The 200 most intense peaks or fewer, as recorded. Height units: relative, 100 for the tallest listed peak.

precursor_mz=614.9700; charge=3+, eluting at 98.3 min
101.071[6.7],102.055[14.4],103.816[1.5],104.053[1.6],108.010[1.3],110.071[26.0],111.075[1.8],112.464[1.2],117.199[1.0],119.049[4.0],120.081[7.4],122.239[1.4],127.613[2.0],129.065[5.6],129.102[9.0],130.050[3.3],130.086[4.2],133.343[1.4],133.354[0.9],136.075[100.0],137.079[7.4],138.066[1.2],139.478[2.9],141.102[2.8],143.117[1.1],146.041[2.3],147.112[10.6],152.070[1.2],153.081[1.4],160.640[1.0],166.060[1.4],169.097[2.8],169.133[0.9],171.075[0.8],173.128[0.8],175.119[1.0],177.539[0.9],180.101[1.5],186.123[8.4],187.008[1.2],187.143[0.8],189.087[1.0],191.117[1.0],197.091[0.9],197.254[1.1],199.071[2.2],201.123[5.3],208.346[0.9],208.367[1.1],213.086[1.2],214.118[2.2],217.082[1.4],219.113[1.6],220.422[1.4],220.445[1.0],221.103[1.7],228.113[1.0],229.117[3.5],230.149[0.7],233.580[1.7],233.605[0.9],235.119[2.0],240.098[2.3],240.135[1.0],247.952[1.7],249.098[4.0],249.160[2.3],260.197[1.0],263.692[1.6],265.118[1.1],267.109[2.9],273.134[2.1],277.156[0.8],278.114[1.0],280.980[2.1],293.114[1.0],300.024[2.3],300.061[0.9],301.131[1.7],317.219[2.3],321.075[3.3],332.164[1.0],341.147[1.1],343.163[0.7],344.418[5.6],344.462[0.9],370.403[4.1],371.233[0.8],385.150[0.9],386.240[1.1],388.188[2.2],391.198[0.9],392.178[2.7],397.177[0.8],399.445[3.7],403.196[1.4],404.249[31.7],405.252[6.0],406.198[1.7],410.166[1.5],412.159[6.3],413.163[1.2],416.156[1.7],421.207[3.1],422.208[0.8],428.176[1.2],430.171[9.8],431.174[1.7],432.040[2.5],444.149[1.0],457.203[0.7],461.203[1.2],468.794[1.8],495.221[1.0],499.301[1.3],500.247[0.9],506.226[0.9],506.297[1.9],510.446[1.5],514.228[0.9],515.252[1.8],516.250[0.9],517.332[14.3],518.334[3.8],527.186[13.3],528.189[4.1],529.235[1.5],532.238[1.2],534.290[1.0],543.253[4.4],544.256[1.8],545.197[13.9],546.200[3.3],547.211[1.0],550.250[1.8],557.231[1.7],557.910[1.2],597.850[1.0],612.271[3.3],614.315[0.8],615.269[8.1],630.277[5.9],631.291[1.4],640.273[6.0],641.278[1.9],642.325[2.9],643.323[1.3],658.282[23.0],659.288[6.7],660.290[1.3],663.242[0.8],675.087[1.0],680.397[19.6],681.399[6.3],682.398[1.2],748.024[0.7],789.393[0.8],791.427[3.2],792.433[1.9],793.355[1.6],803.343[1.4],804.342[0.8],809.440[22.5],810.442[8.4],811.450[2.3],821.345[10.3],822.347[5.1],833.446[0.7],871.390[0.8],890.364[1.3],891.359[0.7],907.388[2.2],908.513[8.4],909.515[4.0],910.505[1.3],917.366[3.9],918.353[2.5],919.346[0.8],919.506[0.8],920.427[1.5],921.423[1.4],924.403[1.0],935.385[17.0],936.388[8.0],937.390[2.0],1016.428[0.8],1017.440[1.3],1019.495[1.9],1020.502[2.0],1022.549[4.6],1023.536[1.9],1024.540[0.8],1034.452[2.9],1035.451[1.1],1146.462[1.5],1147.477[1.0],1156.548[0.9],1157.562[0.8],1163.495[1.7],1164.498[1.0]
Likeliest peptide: EHYDLYNVEYISGLK, 99%
Mods: none
Intensity explained: 72%
Bond coverage: 13 of 14
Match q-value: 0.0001
Neutral mass: 1841.888 Da
Annotation:
  136.075 immonium Y
  404.249 y4
  110.071 immonium H
  658.282 b5
  809.440 y7
  680.397 y6
  935.385 b7
  102.055 a1
  517.332 y5
  545.197 b4
  527.186 b4-H2O
  147.112 y1
  821.345 b6
  430.171 b3
  129.102 y1-H2O
  908.513 y8
  186.123 internal-NV-CO
  810.442 y7 isotope
  936.388 b7 isotope
  137.079 immonium Y isotope
  659.288 b5 isotope
  681.399 y6 isotope
  412.159 b3-H2O
  405.252 y4 isotope
  640.273 b5-H2O
  201.123 internal-IS
  822.347 b6 isotope
  1022.549 y9
  130.086 y1-NH3
  528.189 b4-H2O isotope
  909.515 y8 isotope
  249.098 b2-H2O
  917.366 b7-H2O
  518.334 y5 isotope
  229.117 internal-DL
  546.200 b4 isotope
  791.427 y7-H2O
  421.207 internal-YISG
  1034.452 b8
  267.109 b2
  392.178 internal-YDL
  918.353 b7-NH3
  811.450 y7 2nd isotope
  249.160 internal-LY-CO
  317.219 y3
  907.388 a7
  214.118 internal-NV
  388.188 internal-EYI-H2O
  273.134 internal-HY-CO
  937.390 b7 2nd isotope
  641.278 b5-H2O isotope
  792.433 y7-H2O isotope
  111.075 immonium H isotope
  406.198 internal-EYI
  431.174 b3 isotope
  1163.495 b9
  416.156 internal-HYD
  301.131 internal-HY
  793.355 a6
  529.235 internal-HYDL
  1146.462 b9-NH3
  803.343 b6-H2O
  1017.440 b8-NH3
  660.290 b5 2nd isotope
  682.398 y6 2nd isotope
  413.163 b3-H2O isotope
  265.118 internal-EY-CO
  386.240 y4-H2O
  1035.451 b8 isotope
  1164.498 b9 isotope
  260.197 y2
  278.114 internal-YN
  293.114 internal-EY
  391.198 internal-LYN
  506.226 internal-DLYN
  173.128 internal-IS-CO
  277.156 internal-LY
  804.342 b6-H2O isotope
  422.208 internal-YISG isotope
  343.163 internal-NVE

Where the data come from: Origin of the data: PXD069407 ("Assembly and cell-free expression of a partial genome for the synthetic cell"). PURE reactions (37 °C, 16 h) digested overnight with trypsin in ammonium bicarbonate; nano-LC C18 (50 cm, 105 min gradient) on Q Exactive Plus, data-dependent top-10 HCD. Experimental condition: material: cell-free expression reaction (PURE system); time: 16 h at 37 °C; extract: tryptic digest. The proteins were cleaved with trypsin.